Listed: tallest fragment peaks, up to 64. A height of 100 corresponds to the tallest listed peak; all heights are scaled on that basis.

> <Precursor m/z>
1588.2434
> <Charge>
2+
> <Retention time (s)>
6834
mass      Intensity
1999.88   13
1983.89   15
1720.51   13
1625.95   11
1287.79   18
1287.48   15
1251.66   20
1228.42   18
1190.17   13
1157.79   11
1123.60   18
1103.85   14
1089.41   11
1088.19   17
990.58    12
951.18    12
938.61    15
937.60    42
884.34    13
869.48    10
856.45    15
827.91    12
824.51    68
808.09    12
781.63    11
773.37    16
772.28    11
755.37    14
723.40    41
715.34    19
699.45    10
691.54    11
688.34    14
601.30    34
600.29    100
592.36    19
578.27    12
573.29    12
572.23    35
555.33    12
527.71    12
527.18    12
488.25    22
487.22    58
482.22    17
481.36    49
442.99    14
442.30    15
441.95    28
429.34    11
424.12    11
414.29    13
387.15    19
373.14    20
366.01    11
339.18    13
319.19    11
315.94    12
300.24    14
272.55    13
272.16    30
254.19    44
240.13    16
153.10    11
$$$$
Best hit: [Gln->pyro-Glu]-QGFGNIDGEYWLGLENIYWLTNQGNYK - probable, 90%
Mods: cyclisation to pyroglutamate on the N-terminus | Calculated mass: 3174.4723 Da | Precursor error: -0.0 ppm | Intensity explained: 49% | Backbone bonds with an ion: 11 of 26 | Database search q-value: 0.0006 | Neutral mass: 3174.472 Da
Fragment matches:
373.14	b4+
424.12	y3+
481.36	y4+
482.22	y4+ 13C
487.22	b5+
488.25	b5+ 13C
572.23	a6+
592.36	y5-NH3+
600.29	b6+
601.30	b6+ 13C
715.34	b7+
723.40	y6+
755.37	b8-NH3+
772.28	b8+
824.51	y7+
869.48	y14-H2O++
884.34	b9-NH3+
937.60	y8+
938.61	y8+ 13C
1123.60	y9+

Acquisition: Enzyme: trypsin. Ion dissociation was performed by HCD. MS2 resolution: low (0.5 m/z tolerance).